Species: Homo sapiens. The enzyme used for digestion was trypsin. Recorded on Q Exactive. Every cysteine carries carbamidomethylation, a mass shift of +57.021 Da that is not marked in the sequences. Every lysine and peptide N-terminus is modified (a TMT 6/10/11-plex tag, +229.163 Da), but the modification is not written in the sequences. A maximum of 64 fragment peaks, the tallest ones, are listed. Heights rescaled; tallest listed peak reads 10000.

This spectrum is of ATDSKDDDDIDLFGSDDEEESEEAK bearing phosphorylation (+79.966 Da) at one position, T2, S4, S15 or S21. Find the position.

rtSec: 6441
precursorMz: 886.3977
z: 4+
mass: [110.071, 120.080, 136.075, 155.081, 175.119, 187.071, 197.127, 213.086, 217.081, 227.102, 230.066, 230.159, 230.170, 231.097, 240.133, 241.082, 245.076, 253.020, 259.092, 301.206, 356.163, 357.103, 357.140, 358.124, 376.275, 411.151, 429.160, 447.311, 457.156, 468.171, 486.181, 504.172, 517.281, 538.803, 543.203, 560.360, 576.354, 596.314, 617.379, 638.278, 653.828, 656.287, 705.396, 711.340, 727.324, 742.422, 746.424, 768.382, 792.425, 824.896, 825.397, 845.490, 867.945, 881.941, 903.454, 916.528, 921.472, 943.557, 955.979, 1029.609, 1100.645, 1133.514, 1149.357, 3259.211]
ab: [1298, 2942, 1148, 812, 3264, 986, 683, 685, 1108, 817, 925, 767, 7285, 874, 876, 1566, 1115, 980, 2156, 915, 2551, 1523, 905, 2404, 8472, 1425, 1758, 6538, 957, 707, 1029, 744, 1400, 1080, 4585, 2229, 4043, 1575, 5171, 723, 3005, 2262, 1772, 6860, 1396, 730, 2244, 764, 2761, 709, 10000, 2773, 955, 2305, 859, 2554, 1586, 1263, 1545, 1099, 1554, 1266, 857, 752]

ATDSKDDDDIDLFGS(+79.97)DDEEESEEAK, modified at S15. Take y5 at 792.425 and y6 at 921.472: this evidence fits S15 and not S21. S15 accounts for b8++ at 653.828, b9++ at 711.340 and b11++ at 825.397, which S4 cannot do. b8++ at 653.828, b9++ at 711.340 and b11++ at 825.397 can be matched with the modification on S15, but not with it on T2.

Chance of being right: 99%
Peak annotations:
  120.080 imm F
  217.081 int TD
  230.170 cleaved tag
  231.097 int EE-CO
  241.082 int EE-H2O
  245.076 int DE
  259.092 int EE
  301.206 b1
  376.275 y1
  447.311 y2
  517.281 b3
  538.803 b6++
  576.354 y3
  596.314 b7++
  653.828 b8++
  705.396 y4
  711.340 b9++
  792.425 y5
  825.397 b11++
  881.941 b12++
  903.454 y6-H2O
  921.472 y6
  943.557 b5-H2O
  1133.514 b17-H3PO4++